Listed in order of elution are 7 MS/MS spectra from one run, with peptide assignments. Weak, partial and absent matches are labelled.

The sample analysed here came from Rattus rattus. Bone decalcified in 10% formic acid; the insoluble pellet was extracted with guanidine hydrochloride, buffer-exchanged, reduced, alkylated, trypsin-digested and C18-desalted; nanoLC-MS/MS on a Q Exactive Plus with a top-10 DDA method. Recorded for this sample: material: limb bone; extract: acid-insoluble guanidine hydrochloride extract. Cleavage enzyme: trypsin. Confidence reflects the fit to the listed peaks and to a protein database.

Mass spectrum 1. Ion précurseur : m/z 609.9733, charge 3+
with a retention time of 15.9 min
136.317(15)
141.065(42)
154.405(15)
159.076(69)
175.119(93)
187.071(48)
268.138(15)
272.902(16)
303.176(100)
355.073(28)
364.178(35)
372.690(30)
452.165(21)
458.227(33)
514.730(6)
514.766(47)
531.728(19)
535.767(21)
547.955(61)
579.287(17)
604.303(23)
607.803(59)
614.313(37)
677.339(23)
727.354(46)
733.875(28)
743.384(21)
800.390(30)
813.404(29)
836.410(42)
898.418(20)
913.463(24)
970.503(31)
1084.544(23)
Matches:
1. GETGLRGEIGNP[+15.9949]GRDGAR	likely, 70%
Matched peaks:
136.317(15) ?
141.065(42) ?
154.405(15) ?
159.076(69) a2+
175.119(93) y1+
187.071(48) b2+
268.138(15) ?
272.902(16) ?
303.176(100) y3+
355.073(28) ?
364.178(35) y7-NH3++
372.690(30) y7++
452.165(21) ?
458.227(33) b5+
514.730(6) ?
514.766(47) y10++
531.728(19) ?
535.767(21) ?
547.955(61) y16+++
579.287(17) y11++
604.303(23) prec-NH3+++
607.803(59) y12++
614.313(37) y6-NH3+
677.339(23) y13-NH3++
727.354(46) y7-NH3+
733.875(28) y14-NH3++
743.384(21) ?
800.390(30) b8+
813.404(29) ?
836.410(42) ?
898.418(20) y9-NH3+
913.463(24) b9+
970.503(31) b10+
1084.544(23) b11+

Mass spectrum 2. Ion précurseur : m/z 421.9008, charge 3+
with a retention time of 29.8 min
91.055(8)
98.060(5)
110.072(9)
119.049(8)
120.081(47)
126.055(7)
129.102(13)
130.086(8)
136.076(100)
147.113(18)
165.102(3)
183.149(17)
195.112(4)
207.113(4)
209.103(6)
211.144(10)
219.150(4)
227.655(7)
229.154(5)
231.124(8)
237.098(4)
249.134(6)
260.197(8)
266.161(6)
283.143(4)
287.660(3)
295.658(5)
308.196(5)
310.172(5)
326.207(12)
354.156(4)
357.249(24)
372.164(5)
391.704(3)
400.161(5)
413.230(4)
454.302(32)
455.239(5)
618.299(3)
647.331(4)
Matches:
1. KHAYFYPPLK	confident, 99%
Modified residues: none
Matched peaks:
91.055(8) ?
98.060(5) ?
110.072(9) H immonium
119.049(8) ?
120.081(47) F immonium
126.055(7) ?
129.102(13) y1-H2O+
130.086(8) y1-NH3+
136.076(100) Y immonium
147.113(18) y1+
165.102(3) ?
183.149(17) int. PL-CO
195.112(4) int. PP
207.113(4) ?
209.103(6) int. HA
211.144(10) int. PL
219.150(4) ?
227.655(7) y4++
229.154(5) ?
231.124(8) ?
237.098(4) ?
249.134(6) b2-NH3+
260.197(8) y2+
266.161(6) b2+
283.143(4) ?
287.660(3) ?
295.658(5) ?
308.196(5) int. PPL
310.172(5) ?
326.207(12) ?
354.156(4) ?
357.249(24) y3+
372.164(5) int. HAY
391.704(3) ?
400.161(5) ?
413.230(4) ?
454.302(32) y4+
455.239(5) ?
618.299(3) ?
647.331(4) b5+

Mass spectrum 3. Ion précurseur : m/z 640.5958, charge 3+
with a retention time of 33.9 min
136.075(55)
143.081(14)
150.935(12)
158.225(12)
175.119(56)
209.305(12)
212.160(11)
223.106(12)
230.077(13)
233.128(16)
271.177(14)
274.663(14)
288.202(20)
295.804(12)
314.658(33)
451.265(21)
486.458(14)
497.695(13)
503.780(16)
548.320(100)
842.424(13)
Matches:
1. GSNDEEM[+15.9949]SYDNNPYIR	probable, 85%
Modified residues: oxidation on M7
Matched peaks:
136.075(55) Y immonium
143.081(14) ?
150.935(12) ?
158.225(12) ?
175.119(56) y1+
209.305(12) ?
212.160(11) ?
223.106(12) ?
230.077(13) int. ND
233.128(16) ?
271.177(14) y2-NH3+
274.663(14) y4++
288.202(20) y2+
295.804(12) ?
314.658(33) ?
451.265(21) y3+
486.458(14) ?
497.695(13) ?
503.780(16) ?
548.320(100) y4+
842.424(13) ?

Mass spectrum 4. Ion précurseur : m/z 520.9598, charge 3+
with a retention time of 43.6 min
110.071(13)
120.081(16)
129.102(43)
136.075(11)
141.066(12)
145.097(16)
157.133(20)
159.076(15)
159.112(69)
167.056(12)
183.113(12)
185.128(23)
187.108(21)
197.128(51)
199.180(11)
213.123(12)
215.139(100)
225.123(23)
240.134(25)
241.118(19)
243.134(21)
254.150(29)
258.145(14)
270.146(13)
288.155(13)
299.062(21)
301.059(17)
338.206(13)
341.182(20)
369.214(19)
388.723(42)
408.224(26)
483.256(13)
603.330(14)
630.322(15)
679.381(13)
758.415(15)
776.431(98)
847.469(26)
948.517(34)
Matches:
1. ELLASVTAPE[+14.0157]KNFK	likely, 70%
2. ELLASVTAPEK[+14.0157]NFK	unlikely, 20%
The site of the modification is ambiguous.
Matched peaks (best match):
110.071(13) ?
120.081(16) F immonium
129.102(43) y1-H2O+
136.075(11) ?
141.066(12) int. AS-H2O
145.097(16) ?
157.133(20) int. LA-CO
159.076(15) int. AS
159.112(69) int. SV-CO
167.056(12) ?
183.113(12) ?
185.128(23) int. LA
187.108(21) int. SV
197.128(51) ?
199.180(11) ?
213.123(12) int. PE[+14.0157]-CO
215.139(100) a2+
225.123(23) b2-H2O+
240.134(25) int. ASV-H2O
241.118(19) int. PE[+14.0157]
243.134(21) b2+
254.150(29) ?
258.145(14) int. ASV
270.146(13) int. TAP
288.155(13) int. SVT
299.062(21) ?
301.059(17) ?
338.206(13) b3-H2O+
341.182(20) ?
369.214(19) int. PE[+14.0157]K
388.723(42) y6++
408.224(26) y3+
483.256(13) int. PE[+14.0157]KN
603.330(14) y11++
630.322(15) int. PE[+14.0157]KNF
679.381(13) y5+
758.415(15) y6-H2O+
776.431(98) y6+
847.469(26) y7+
948.517(34) y8+

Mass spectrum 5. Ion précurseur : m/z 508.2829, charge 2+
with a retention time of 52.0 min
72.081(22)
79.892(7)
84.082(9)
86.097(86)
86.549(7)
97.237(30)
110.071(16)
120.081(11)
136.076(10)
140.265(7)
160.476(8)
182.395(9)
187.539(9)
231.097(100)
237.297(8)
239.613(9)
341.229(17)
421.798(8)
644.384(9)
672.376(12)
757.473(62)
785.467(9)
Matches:
1. ALRFPSLPD	possible, 55%
Matched peaks:
72.081(22) ?
79.892(7) ?
84.082(9) ?
86.097(86) L/I immonium
86.549(7) ?
97.237(30) ?
110.071(16) ?
120.081(11) F immonium
136.076(10) ?
140.265(7) ?
160.476(8) ?
182.395(9) ?
187.539(9) ?
231.097(100) y2+
237.297(8) ?
239.613(9) ?
341.229(17) b3+
421.798(8) ?
644.384(9) a6+
672.376(12) b6+
757.473(62) a7+
785.467(9) b7+

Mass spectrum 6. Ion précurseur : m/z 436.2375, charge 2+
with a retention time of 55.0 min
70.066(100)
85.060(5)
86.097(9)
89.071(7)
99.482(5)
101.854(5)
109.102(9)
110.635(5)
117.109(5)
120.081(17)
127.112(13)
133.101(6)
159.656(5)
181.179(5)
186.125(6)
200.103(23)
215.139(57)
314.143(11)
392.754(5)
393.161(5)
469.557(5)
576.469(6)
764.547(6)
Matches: unassigned

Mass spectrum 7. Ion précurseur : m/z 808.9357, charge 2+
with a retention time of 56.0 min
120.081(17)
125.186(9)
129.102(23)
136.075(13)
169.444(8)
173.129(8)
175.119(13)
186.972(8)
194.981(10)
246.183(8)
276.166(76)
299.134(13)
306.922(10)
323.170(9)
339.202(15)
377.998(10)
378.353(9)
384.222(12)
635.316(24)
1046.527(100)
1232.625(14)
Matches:
1. LGLTSVPSNIPFDTR	probable, 90%
Modified residues: none
Matched peaks:
120.081(17) F immonium
125.186(9) ?
129.102(23) ?
136.075(13) ?
169.444(8) ?
173.129(8) ?
175.119(13) y1+
186.972(8) ?
194.981(10) ?
246.183(8) ?
276.166(76) y2+
299.134(13) int. PSN
306.922(10) ?
323.170(9) ?
339.202(15) ?
377.998(10) ?
378.353(9) ?
384.222(12) ?
635.316(24) y5+
1046.527(100) y9+
1232.625(14) y11+